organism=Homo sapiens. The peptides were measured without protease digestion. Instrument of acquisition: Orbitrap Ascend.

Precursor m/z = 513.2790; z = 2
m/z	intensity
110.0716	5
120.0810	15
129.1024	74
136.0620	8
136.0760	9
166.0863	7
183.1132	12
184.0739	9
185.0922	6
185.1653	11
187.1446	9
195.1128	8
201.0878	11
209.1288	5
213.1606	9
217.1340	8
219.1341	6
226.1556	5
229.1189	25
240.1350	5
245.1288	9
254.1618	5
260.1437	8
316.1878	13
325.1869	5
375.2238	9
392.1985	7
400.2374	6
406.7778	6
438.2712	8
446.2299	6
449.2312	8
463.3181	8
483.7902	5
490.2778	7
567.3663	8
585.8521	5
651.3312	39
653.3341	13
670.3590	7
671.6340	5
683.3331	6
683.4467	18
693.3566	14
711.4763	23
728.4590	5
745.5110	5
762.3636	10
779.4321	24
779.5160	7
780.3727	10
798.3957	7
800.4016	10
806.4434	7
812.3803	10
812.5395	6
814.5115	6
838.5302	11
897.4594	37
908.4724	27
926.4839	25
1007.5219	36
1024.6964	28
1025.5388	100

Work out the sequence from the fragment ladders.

With m/z 513.2790 and charge 2+, the precursor has a neutral mass of 1024.543 Da.

y ladder, starting at 19.018 for water plus a proton, read from the C-terminus:
y? 375.2238: +356.2060 = a gap that this step does not resolve
y? 653.3341: +278.1103 = a gap (could be F + M, in either order)
y? 800.4016: +147.0675 = F
y? 897.4594: +97.0578 = P
From: last y ion; to: whole peptide (MH+); difference: 128.09 = K

b series, read from the N-terminus, starting from a proton (1.007):
b2 226.1556: +225.1483 = a gap (could be K + P, in either order)
b? 651.3312: +425.1756 = a gap that this step does not resolve
b? 779.4321: +128.1009 = K
b? 908.4724: +129.0403 = E
Gap between the last b ion and the whole peptide (MH+, less water): 99.07 = V

Result: KPF{278.1103}KEV, incomplete where a mass is shown.

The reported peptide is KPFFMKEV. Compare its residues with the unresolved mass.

278.1103 = FM (calculated 278.109)
Whole peptide: calculated 1024.542 Da, measured 1024.543.

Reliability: 0.99
Assignments:
b5: 651.33
y7: 897.46
b7: 908.47
y2-H2O: 229.12
b6: 779.43
imm F: 120.08
y5: 653.33
int PFFMKE: 780.37
y6: 800.40
y3: 375.22
y7^2: 449.23
int PFF: 392.20
b7-NH3^2: 446.23
b2: 226.16
b2-NH3: 209.13